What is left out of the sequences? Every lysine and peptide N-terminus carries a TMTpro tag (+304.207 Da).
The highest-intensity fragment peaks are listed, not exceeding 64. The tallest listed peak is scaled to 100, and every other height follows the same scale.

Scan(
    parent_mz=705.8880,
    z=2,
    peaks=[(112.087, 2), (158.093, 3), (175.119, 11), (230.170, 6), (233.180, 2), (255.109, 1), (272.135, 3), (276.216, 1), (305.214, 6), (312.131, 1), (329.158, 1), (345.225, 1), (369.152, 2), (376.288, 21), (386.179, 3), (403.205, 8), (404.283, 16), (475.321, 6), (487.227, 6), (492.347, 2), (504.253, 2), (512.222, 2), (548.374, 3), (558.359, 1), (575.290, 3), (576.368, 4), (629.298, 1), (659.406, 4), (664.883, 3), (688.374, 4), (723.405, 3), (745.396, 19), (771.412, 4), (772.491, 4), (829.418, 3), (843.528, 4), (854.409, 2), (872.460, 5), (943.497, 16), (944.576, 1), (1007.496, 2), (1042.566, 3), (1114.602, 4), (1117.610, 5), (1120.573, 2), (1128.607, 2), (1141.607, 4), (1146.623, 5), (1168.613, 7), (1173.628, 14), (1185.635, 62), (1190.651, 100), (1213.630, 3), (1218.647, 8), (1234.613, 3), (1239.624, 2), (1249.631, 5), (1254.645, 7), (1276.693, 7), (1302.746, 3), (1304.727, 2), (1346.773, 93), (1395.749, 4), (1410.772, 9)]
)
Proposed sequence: VATM(ox)LATGGNR
How sure: very strong, 99%
Next best: none
Modified residues: oxidation on M4 | Chemical formula: C52[13C]7H104N16[15N]2O19S | Theoretical neutral mass: 1409.7621 Da | Precursor error: -0.5 ppm | Matched intensity: 30% | Bonds covered: 8 of 10 | Source protein: Growth hormone-inducible transmembrane protein (GHITM, Q9H3K2) | Protein positions: 333-343 | Observed mass: 1409.761 Da | Residues whose order the peaks leave open: G8-N10
Assignments: 112.087 imm. R-NH3, 158.093 y1-NH3, 175.119 y1, 272.135 y2-NH3, 305.214 tag ion, 329.158 y3-NH3, 376.288 a1, 386.179 y4-NH3, 403.205 y4, 404.283 b1, 475.321 b2, 487.227 y5-NH3, 504.253 y5, 548.374 a3, 558.359 b3-H2O, 575.290 y6, 576.368 b3, 659.406 b4-CH4SO, 688.374 y7, 723.405 b4, 771.412 y8-CH4SO, 772.491 b5-CH4SO, 843.528 b6-CH4SO, 872.460 y9-CH4SO, 943.497 y10-CH4SO, 944.576 b7-CH4SO, 1007.496 y10, 1218.647 b10-H2O, 1410.772 precursor

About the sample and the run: Organism of origin: Homo sapiens. Enzyme used for proteolysis: trypsin. Spectra from Q Exactive HF-X. Fragment m/z values are singly charged equivalents where a charge could be assigned, and as recorded otherwise.